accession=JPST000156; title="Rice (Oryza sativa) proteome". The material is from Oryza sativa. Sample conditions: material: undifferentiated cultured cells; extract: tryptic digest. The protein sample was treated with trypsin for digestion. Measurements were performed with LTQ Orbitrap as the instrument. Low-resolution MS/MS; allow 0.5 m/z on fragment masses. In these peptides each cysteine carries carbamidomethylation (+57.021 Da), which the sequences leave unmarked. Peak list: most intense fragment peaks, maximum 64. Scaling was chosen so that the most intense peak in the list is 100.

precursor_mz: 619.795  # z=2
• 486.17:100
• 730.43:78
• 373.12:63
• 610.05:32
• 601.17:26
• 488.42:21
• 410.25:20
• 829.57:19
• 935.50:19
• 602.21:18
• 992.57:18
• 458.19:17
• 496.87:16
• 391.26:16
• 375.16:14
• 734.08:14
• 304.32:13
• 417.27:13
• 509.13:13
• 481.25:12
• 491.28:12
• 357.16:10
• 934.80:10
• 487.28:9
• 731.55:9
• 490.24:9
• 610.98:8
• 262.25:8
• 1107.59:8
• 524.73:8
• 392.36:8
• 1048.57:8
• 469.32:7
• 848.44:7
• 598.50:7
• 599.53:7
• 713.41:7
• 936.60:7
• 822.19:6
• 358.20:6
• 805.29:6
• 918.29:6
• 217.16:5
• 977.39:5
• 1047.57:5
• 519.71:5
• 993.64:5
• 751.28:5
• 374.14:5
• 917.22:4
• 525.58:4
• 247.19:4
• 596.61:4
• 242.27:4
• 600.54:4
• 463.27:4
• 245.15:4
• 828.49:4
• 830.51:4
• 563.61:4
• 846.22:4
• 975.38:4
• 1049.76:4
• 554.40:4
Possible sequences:
1. MDYVNQALER: 0.99
Cleavages seen: 7 of 9; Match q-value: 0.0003
Ion assignments:
* 247.19 = b2
* 304.32 = y2
* 410.25 = b3
* 417.27 = y3
* 481.25 = a4
* 488.42 = y4
* 491.28 = b4-H2O
* 496.87 = y8²⁺
* 509.13 = b4
* 554.40 = y9²⁺
* 713.41 = y6-NH3
* 730.43 = y6
* 731.55 = y6 iso1
* 751.28 = b6
* 805.29 = b7-NH3
* 829.57 = y7
* 830.51 = y7 iso1
* 935.50 = b8
* 936.60 = b8 iso1
* 992.57 = y8
* 993.64 = y8 iso1
* 1047.57 = b9-NH3
* 1107.59 = y9